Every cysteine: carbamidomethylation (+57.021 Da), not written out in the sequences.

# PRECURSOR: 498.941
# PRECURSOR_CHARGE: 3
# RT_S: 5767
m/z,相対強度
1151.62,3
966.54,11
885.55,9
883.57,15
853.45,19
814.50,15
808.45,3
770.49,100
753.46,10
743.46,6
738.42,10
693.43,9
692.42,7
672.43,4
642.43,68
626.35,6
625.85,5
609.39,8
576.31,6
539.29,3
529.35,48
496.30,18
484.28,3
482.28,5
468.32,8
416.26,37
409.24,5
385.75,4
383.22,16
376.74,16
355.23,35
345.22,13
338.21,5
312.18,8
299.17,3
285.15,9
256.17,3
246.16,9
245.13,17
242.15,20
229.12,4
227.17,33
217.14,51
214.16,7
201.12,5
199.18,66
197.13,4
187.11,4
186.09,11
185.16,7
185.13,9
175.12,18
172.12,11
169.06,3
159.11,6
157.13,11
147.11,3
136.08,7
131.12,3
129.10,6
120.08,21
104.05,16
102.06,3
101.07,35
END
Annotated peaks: 217.14: a2; 101.07: imm Q; 853.45: y7; 496.30: y4; 175.12: y1; 245.13: b2; 104.05: imm M; 383.22: y3; 966.54: y8; 738.42: y6; 285.15: int. VGQ; 312.18: y2; 609.39: y5; 576.31: y10++; 626.35: y11++ 13C; 625.85: y11++; 102.06: imm E; 1151.62: y10; 539.29: y9-NH3++; 299.17: int. GQL
Candidates, best first:
1. MLVGQLDEIIAHR (99%)
PTMs: none
Theoretical neutral mass: 1493.8024 Da
Explained intensity: 28%
Backbone bonds with an ion: 10 of 12
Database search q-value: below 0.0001
Source protein: NAD(P)-dependent oxidoreductase (pRL90196, Q1M928)
Organism: Rhizobium johnstonii
Observed mass: 1493.801 Da
Stretches of unproven order: M1-L2, G4-Q5
Probably mixed in: ILQLLAVAR (2+), giving 227.17: b2; 246.16: y2; 345.22: y3; 355.23: b3; 416.26: y4; 468.32: b4; 529.35: y5; 642.43: y6; 770.49: y7; 883.57: y8

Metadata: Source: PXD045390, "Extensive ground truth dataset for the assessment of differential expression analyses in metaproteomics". Protein cleavage by trypsin. Fragmentation: HCD; instrument: Orbitrap Exploris 480.